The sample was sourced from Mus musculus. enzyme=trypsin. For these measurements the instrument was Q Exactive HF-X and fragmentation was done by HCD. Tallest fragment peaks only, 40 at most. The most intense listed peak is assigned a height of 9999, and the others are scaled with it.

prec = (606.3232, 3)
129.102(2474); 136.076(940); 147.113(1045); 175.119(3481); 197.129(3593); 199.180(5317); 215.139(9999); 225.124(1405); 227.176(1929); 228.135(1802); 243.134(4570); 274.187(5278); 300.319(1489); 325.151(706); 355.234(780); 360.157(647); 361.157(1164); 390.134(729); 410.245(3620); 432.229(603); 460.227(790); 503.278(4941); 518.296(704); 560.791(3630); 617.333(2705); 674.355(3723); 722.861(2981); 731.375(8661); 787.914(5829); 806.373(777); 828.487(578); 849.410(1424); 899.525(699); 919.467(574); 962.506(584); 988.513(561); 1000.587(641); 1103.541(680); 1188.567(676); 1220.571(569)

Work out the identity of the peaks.
* 175.119 = y1
* 274.187 = y2
* 410.245 = y6(2+)
* 503.278 = y8(2+)
* 560.791 = y9(2+)
* 617.333 = y10(2+)
* 674.355 = y11(2+)
* 731.375 = y12(2+)
* 787.914 = y13(2+)
* 243.134 = b2
* 988.513 = y8-NH3
* 1103.541 = y9-NH3
* 722.861 = y12-NH3(2+)
* 225.124 = b2-H2O
* 215.139 = a2
* 199.180 = int(LI-CO)
* 227.176 = int(LI)
* 228.135 = int(IN)

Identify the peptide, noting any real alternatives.
- ELINNLDADFLREVR: 99%

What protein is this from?
S1 RNA-binding domain-containing protein 1 (Srbd1, Q497V5), residues 246 to 260.